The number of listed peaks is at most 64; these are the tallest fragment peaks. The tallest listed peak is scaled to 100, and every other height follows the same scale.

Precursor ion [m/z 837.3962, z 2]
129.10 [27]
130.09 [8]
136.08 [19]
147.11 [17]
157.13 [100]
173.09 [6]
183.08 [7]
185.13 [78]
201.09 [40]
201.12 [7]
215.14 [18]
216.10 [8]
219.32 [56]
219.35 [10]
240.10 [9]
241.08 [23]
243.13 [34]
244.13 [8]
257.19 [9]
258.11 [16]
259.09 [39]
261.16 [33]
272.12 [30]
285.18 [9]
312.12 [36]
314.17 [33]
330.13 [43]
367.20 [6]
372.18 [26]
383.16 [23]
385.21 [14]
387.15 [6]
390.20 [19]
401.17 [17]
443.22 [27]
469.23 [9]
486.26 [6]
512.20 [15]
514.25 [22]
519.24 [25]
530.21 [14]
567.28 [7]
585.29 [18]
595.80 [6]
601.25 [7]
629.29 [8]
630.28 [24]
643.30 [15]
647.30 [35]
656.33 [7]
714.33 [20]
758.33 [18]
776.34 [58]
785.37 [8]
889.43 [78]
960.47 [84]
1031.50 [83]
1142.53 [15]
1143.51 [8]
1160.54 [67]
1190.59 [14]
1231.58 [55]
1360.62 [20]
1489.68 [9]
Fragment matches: y1 at 147.11, y2 at 261.16, y3 at 390.20, y4 at 519.24, y5 at 647.30, y6 at 776.34, y7 at 889.43, y8 at 960.47, y9 at 1031.50, y10 at 1160.54, y11 at 1231.58, y12 at 1360.62, y13 at 1489.68, b2 at 185.13, b3 at 314.17, b4 at 443.22, b5 at 514.25, b6 at 643.30, b7 at 714.33, b8 at 785.37, y1-H2O at 129.10, y1-NH3 at 130.09, y2-NH3 at 244.13, y5-H2O at 629.29, y5-NH3 at 630.28, y6-H2O at 758.33, y10-H2O at 1142.53, y10-NH3 at 1143.51, a2 at 157.13, a5 at 486.26, int EA-CO at 173.09, int EA-H2O at 183.08, int EA at 201.09, int LE-CO at 215.14, int EQ-H2O at 240.10, int EE-H2O at 241.08, int LE at 243.13, int EQ at 258.11, int EE at 259.09, int AEA at 272.12, int EEA-H2O at 312.12, int EEA at 330.13, int EAAL at 385.21, int EQE at 387.15, int EAEA at 401.17
What it could be: {"ALEEAEAALEQEENK": 0.99}
Modifications: none
Matched intensity: 83%
Bond coverage: 13 of 14
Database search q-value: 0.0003
Measured neutral mass: 1672.778 Da
Termini: one end was not made by the enzyme
Residues the ladder does not order: A1-L2

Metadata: organism=Drosophila melanogaster. Experimental condition: material: flight muscle. Proteins were digested with trypsin. Fragmentation: HCD; instrument: Q Exactive HF.